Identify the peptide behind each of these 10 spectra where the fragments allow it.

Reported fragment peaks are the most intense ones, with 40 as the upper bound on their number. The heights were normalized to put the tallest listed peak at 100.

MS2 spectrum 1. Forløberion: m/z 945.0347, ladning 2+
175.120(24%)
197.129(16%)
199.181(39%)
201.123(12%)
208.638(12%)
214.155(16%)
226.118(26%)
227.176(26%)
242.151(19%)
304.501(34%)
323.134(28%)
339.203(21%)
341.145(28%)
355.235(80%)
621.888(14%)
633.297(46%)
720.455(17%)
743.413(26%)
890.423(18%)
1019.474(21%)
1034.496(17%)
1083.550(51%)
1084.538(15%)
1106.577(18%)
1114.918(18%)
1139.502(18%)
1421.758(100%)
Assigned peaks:
175.120,y1
199.181,a2
214.155,internal IQ-CO
226.118,internal PQ
227.176,b2
242.151,internal IQ
323.134,internal PEN-H2O
339.203,internal QIP
341.145,internal PEN
355.235,b3
743.413,y6
1083.550,y9
1421.758,y12
ID: LIQIPQLPENPPNFLR (90%)
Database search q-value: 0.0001
Taxon: Homo sapiens

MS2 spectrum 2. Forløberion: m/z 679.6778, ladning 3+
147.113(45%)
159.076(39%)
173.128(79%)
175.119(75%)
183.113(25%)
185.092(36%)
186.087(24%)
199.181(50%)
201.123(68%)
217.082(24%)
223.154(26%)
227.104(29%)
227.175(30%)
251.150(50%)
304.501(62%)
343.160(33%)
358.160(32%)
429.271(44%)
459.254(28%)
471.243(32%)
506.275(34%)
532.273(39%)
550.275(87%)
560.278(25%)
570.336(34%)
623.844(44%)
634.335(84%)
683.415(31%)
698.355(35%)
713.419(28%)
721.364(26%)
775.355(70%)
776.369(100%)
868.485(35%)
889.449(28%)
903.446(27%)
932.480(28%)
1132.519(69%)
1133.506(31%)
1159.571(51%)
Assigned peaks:
175.119,y1
223.154,a2
251.150,b2
506.275,y4
550.275,b5
570.336,y5-CH4SO
634.335,y5
683.415,y6-CH4SO
776.369,b7
889.449,b8
ID: IHNANPELTDGQIQAM[+15.9949]LR (90%)
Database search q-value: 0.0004
Taxon: Homo sapiens

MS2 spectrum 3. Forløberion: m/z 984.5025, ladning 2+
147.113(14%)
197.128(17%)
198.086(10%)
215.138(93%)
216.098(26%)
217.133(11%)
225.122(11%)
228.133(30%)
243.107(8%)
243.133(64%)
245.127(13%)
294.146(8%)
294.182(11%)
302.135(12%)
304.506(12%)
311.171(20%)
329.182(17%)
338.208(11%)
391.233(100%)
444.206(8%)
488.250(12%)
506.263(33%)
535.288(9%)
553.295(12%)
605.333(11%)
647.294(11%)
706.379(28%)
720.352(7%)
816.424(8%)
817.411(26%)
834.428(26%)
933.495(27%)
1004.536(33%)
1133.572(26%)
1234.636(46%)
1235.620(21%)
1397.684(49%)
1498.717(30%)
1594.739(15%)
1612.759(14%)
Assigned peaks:
147.113,y1
198.086,internal NT-H2O
215.138,a2
216.098,internal NT
217.133,internal PF-CO
225.122,b2-H2O
228.133,internal IN
243.133,b2
245.127,internal PF
294.182,y2
302.135,internal TEA
311.171,internal INT-H2O
329.182,internal INT
338.208,b3-H2O
391.233,y3
444.206,internal QTVD
488.250,y4-H2O
506.263,y4
553.295,b5-H2O
605.333,y5
706.379,y6
816.424,y7-H2O
817.411,b7-H2O
834.428,y7
933.495,y8
1004.536,y9
1133.572,y10
1234.636,y11
1397.684,y12
1498.717,y13
1612.759,y14
ID: EIINTYTEAVQTVDPFK (99%)
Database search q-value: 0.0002
Taxon: Homo sapiens

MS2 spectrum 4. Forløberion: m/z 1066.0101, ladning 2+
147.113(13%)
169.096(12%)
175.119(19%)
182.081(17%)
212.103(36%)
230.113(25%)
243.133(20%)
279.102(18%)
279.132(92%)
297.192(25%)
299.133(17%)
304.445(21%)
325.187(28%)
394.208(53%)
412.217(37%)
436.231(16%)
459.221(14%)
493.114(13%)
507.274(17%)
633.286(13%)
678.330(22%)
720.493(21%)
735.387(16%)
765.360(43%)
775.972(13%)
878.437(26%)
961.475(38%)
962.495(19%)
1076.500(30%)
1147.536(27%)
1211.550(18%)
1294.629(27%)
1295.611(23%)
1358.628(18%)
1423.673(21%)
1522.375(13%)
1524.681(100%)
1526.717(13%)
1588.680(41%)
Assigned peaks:
175.119,y1
212.103,b3-H2O
230.113,b3
325.187,b4-H2O
412.217,b5-H2O
436.231,y4
507.274,y5
678.330,y7
765.360,y8
878.437,y9
1211.550,y12
1358.628,y13
1588.680,y15
ID: AGTLSITEFADM[+15.9949]LSGNAGGFR (99%)
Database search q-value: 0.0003
Taxon: Homo sapiens

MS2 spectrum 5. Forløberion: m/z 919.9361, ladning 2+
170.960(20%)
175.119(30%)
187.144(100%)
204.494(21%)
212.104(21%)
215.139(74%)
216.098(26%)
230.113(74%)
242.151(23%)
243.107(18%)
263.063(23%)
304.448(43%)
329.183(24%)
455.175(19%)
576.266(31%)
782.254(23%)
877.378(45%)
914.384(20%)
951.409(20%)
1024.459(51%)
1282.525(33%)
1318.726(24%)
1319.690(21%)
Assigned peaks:
187.144,a2
212.104,internal TQ-H2O
215.139,b2
230.113,internal TQ
242.151,internal QI
576.266,y5
877.378,y8
1024.459,y9
1282.525,y11
ID: TITQIEEFSDVNEGEK (90%)
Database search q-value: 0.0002
Taxon: Homo sapiens

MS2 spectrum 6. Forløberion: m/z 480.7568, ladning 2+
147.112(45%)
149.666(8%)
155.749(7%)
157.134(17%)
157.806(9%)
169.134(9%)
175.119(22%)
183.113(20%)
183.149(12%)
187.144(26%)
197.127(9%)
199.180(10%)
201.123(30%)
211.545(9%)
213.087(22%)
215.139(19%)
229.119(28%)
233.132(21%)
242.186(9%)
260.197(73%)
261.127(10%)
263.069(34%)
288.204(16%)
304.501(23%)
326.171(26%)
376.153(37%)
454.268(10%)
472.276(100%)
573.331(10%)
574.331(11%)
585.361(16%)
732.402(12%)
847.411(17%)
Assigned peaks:
147.112,y1
201.123,a2
213.087,internal PD
229.119,b2
233.132,internal M[+15.9949]I-CO
242.186,y2-H2O
260.197,y2
261.127,internal M[+15.9949]I
263.069,internal DM[+15.9949]
326.171,internal IPD
376.153,b3
454.268,y4-H2O
472.276,y4
585.361,y5
732.402,y6
ID: LDM[+15.9949]IPDLK (99%)
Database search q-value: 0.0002
Taxon: Homo sapiens

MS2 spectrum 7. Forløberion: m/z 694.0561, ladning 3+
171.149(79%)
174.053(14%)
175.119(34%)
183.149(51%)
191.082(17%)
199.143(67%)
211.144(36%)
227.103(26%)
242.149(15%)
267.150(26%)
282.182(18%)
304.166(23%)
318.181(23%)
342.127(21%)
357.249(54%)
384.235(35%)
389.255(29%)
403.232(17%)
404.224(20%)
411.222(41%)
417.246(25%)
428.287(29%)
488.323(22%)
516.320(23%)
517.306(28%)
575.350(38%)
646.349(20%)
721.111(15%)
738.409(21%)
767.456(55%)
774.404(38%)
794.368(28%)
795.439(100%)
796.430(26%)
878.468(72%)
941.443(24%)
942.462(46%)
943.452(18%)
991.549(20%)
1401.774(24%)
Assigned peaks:
171.149,a2
175.119,y1
199.143,b2
282.182,internal PLA
304.166,internal GFV
318.181,internal IGF
411.222,internal PLAE
488.323,y4
516.320,b5
575.350,y5
738.409,y6
774.404,y14-NH3^2
795.439,y7
878.468,y8-CH4SO
942.462,y8
1401.774,y13-CH4SO
ID: VVIGFVPLAEIM[+15.9949]GYSTVLR (90%)
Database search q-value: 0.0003
Taxon: Homo sapiens

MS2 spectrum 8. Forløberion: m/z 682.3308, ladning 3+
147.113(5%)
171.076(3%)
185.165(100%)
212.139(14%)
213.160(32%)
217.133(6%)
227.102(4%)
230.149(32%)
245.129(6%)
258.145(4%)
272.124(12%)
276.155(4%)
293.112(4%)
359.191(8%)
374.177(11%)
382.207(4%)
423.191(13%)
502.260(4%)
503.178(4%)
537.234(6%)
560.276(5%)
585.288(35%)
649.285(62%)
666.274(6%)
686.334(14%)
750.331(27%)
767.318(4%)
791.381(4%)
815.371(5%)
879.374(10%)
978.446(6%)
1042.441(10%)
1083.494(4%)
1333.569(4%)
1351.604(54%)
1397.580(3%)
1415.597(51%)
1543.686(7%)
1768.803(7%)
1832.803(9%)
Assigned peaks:
147.113,y1
185.165,a2
212.139,internal TK-H2O
213.160,b2
217.133,internal PF-CO
227.102,internal PE
230.149,internal TK
245.129,internal PF
258.145,y2-H2O
276.155,y2
293.112,internal EY
359.191,y3-CH4SO
423.191,y3
503.178,internal PEM[+15.9949]E
537.234,internal PFEY
585.288,y5-CH4SO
649.285,y5
666.274,internal PFEYE
686.334,y6-CH4SO
750.331,y6
767.318,internal PFEYET
879.374,y7
978.446,y8-CH4SO
1042.441,y8
1351.604,y11-CH4SO
1397.580,y11-H2O
1415.597,y11
1543.686,y12
1832.803,y15
ID: VLSTTKPFEYETPEM[+15.9949]EK (99%)
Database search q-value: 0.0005
Taxon: Homo sapiens

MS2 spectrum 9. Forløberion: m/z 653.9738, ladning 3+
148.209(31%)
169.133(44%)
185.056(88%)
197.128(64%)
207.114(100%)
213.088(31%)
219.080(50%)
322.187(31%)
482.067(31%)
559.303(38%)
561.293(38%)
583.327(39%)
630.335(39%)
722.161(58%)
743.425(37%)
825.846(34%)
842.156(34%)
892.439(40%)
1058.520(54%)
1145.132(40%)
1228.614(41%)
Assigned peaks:
185.056,b2-H2O
322.187,internal IAH
559.303,y4
630.335,y5
743.425,y6
1058.520,y9
1228.614,y11
ID: DSDPVM[+15.9949]AGIGEEIAHFQK (90%)
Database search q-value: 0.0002
Taxon: Homo sapiens

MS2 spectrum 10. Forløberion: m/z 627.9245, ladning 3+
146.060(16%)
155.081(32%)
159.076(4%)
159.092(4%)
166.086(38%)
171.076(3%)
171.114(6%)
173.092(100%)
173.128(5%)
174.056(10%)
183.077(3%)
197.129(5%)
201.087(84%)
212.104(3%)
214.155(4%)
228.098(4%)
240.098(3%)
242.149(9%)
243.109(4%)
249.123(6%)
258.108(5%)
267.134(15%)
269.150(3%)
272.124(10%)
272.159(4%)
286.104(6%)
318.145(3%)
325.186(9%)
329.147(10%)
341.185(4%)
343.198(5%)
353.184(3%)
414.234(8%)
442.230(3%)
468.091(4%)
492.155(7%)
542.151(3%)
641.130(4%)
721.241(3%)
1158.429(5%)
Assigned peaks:
173.128,y3^2
174.056,b1
ID: [+42.0106]-MSDQDHSMDEM[+15.9949]TAVVK (20%); or [+42.0106]-MSDQDHSM[+15.9949]DEMTAVVK (20%); or MSDQDHSMDEM[+15.9949]TAVVK[+42.0106] (15%)
Localization is not certain.

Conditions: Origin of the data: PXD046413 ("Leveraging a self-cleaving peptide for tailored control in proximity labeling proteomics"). The sample derives from Homo sapiens. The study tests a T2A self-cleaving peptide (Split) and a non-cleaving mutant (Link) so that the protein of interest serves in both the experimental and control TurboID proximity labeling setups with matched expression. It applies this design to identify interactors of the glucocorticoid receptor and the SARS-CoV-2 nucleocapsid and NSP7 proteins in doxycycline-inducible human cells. Digest: trypsin. Run on Q Exactive HF. Fragments with a clear isotope pattern were recalculated as singly charged ions.